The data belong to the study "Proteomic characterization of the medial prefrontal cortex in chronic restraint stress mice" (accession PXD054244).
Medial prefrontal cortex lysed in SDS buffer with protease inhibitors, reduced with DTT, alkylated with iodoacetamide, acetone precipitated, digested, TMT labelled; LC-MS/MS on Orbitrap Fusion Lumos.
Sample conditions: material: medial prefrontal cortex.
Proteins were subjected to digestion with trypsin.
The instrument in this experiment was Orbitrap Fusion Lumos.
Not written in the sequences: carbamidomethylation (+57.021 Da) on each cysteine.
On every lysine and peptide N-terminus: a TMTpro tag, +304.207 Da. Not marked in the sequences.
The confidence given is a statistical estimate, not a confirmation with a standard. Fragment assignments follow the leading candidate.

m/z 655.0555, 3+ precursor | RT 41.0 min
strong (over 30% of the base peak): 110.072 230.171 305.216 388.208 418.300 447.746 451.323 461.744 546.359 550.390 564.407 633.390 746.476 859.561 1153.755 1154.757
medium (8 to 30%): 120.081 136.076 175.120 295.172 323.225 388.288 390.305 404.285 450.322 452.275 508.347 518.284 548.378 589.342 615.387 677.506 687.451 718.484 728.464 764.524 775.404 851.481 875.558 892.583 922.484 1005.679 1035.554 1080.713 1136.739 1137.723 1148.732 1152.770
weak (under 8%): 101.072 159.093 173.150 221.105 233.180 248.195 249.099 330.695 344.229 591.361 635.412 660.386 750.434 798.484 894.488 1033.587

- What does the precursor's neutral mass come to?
  Applying (m/z − 1.00728) × 3 yields 1962.145 Da.

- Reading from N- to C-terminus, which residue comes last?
  K = lysine.

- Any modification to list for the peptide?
  No modifications to list.

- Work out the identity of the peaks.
  y1 +K (451.323), y2 +V (550.390), y3 +H (687.451), y3 2+ (344.229), b2 +FH (589.342), b2 2+ (295.172), b3 +A (660.386), b3 2+ (330.695), b4 +D (775.404), b4 2+ (388.208), b5 +F (922.484), b5 2+ (461.744), b6 +L (1035.554), b6 2+ (518.284), y4-NH3 (798.484), a5 (894.488), immonium Q (101.072), immonium H (110.072), immonium F (120.081), cleaved tag (305.216)

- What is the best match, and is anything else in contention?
  FHADFLLQHVK (confidence 0.99)

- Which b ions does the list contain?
  b2, b3, b4, b5 and b6.

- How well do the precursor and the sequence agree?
  Taking 655.0518 as the calculated m/z, the error equals +5.6 ppm.

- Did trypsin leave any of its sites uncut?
  None present.

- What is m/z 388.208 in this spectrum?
  At m/z 388.208: b4 2+, corresponding to the first 4 residues (FHAD), charge 2+.